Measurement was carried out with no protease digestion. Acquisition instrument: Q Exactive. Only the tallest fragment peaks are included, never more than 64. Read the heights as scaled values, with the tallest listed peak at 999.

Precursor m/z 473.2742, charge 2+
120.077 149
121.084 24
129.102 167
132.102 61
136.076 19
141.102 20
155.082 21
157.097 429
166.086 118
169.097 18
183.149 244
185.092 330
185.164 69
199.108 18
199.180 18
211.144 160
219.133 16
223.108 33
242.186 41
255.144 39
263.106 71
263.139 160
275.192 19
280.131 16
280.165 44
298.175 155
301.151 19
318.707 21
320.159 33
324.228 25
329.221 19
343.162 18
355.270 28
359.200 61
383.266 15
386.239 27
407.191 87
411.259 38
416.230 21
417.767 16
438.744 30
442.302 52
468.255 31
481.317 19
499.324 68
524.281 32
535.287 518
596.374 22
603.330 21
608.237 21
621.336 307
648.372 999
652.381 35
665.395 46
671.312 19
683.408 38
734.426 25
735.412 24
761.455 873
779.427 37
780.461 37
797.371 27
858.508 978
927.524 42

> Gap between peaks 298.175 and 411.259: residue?
That is a gap of 113.084, so it matches leucine or isoleucine (L/I) (residue mass 113.084).

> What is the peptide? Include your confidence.
#1 SPLLKSGPF	99%

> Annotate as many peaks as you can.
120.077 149 ?
121.084 24 ?
129.102 167 ?
132.102 61 ?
136.076 19 ?
141.102 20 ?
155.082 21 internal GP
157.097 429 a(2)
166.086 118 y(1)
169.097 18 ?
183.149 244 internal PL-CO
185.092 330 b(2)
185.164 69 ?
199.108 18 ?
199.180 18 ?
211.144 160 internal PL
219.133 16 ?
223.108 33 ?
242.186 41 internal LK
255.144 39 ?
263.106 71 ?
263.139 160 y(2)
275.192 19 ?
280.131 16 ?
280.165 44 b(3)-H2O
298.175 155 b(3)
301.151 19 ?
318.707 21 ?
320.159 33 y(3)
324.228 25 internal PLL
329.221 19 internal LKS
343.162 18 ?
355.270 28 internal LLK
359.200 61 ?
383.266 15 a(4)
386.239 27 internal LKSG
407.191 87 y(4)
411.259 38 b(4)
416.230 21 ?
417.767 16 ?
438.744 30 ?
442.302 52 internal LLKS
468.255 31 ?
481.317 19 ?
499.324 68 ?
524.281 32 ?
535.287 518 y(5)
596.374 22 internal PLLKSG
603.330 21 ?
608.237 21 ?
621.336 307 ?
648.372 999 y(6)
652.381 35 ?
665.395 46 b(7)-H2O
671.312 19 ?
683.408 38 b(7)
734.426 25 ?
735.412 24 ?
761.455 873 y(7)
779.427 37 ?
780.461 37 b(8)
797.371 27 ?
858.508 978 y(8)
927.524 42 ?

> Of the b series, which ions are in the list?
b2, b3, b4, b7 and b8.

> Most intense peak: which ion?
m/z 648.372 is labelled y(6), which refers to the last 6 residues (LKSGPF), charge 1+.

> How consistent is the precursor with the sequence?
Taking 473.2738 as the calculated m/z, the error equals +0.8 ppm.

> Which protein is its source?
Kinesin-like protein KIF20A (KIF20A, O95235), residues 878 to 886.